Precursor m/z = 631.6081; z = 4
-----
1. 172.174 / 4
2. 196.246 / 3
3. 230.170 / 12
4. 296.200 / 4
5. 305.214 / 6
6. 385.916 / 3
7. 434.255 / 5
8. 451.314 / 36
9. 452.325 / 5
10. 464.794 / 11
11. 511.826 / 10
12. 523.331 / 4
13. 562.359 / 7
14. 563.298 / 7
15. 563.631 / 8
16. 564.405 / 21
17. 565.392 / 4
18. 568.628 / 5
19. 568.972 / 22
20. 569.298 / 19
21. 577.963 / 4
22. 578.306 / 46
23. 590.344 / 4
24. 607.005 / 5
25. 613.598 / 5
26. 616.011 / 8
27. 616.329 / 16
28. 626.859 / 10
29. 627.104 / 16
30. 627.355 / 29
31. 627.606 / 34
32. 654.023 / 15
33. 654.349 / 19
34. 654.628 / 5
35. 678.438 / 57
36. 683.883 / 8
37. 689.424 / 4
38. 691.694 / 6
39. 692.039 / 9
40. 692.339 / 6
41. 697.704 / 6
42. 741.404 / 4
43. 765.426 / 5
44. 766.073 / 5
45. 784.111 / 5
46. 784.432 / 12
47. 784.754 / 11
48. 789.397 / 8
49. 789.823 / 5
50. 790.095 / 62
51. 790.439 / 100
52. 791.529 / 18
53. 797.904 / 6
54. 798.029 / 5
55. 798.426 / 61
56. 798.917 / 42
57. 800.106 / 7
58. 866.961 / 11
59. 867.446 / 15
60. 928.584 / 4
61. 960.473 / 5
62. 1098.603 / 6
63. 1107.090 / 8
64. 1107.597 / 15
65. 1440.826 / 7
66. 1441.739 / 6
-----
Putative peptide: [TMTpro]-EGVK[TMTpro]TENNDHINLK[TMTpro]
Estimated confidence: 99%
Formula: C91[13C]21H186N24[15N]6O34
Explained intensity: 43%
Backbone bonds with an ion: 10 of 13
Order taken from the database: G2-V3, E6-N7, N8-D9
Fragment annotation: [(451.31, "y1 +K[TMTpro]"), (564.41, "y2 +L"), (678.44, "y3 +N"), (791.53, "y4 +I"), (928.58, "y5 +H"), (464.79, "y5++"), (434.26, "b1 +[TMTpro]-E"), (590.34, "b3 +GV"), (511.83, "b4++ +K[TMTpro]"), (562.36, "b5++ +T"), (683.88, "b7++ +EN"), (798.43, "b9++ +ND"), (866.96, "b10++ +H"), (578.31, "b10+++"), (616.01, "b11+++ +I"), (654.02, "b12+++ +N"), (627.10, "p-H2O++++"), (627.36, "p-NH3++++"), (305.21, "whole tag"), (627.61, "p-NH3++++ iso1")]

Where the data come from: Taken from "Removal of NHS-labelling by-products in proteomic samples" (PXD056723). The study's record names Homo sapiens and Bos taurus. Recorded for this sample: strain: Expi293; material: cell line tryptic peptides; treatment: Tris quench. Peptides were produced with trypsin as the protease. Tandem mass spectra were obtained on Orbitrap Ascend by means of HCD fragmentation.